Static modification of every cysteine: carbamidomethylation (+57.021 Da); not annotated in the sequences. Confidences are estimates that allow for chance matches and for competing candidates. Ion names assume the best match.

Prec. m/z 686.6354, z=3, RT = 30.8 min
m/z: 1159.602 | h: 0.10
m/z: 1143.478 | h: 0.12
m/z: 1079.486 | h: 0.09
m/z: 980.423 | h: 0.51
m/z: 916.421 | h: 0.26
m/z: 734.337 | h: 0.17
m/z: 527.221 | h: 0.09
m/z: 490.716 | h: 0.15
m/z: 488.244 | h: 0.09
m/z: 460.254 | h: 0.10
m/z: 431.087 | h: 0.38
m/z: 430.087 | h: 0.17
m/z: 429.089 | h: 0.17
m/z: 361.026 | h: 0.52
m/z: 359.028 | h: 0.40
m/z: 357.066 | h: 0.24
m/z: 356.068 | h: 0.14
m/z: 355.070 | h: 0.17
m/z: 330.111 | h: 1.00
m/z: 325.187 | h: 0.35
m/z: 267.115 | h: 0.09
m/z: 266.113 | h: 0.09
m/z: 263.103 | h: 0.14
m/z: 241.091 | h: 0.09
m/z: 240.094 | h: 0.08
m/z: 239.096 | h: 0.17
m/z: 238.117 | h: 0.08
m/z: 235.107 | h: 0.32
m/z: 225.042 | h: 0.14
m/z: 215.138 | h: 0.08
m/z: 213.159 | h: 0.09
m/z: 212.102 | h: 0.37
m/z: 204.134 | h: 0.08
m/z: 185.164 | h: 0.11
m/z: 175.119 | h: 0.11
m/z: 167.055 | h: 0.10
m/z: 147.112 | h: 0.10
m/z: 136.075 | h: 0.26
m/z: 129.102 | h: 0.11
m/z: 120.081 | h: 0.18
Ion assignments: 120.081 -> imm(F); 129.102 -> y1-H2O+; 136.075 -> imm(Y); 147.112 -> y1+; 204.134 -> y2+; 266.113 -> b3-CH4SO+; 325.187 -> internal-PNL; 330.111 -> b3+; 490.716 -> y8++; 527.221 -> b5-CH4SO+; 734.337 -> y12++; 916.421 -> y8-CH4SO+; 980.423 -> y8+; 1079.486 -> y9-CH4SO+; 1143.478 -> y9+
Leading candidate: (pyro)-QAM(ox)FNPNLYPEEHM(ox)HGK, 0.90
Calculated monoisotopic mass: 2056.8771 Da
Error: +3.5 ppm
Intensity explained: 45%
Bond coverage: 6 of 16
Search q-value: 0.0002
Order taken from the database: Q1-M3, F4-N5, P6-L8, P10-H15

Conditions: Enzymatic digestion was performed using trypsin. Instrument: Q Exactive, HCD.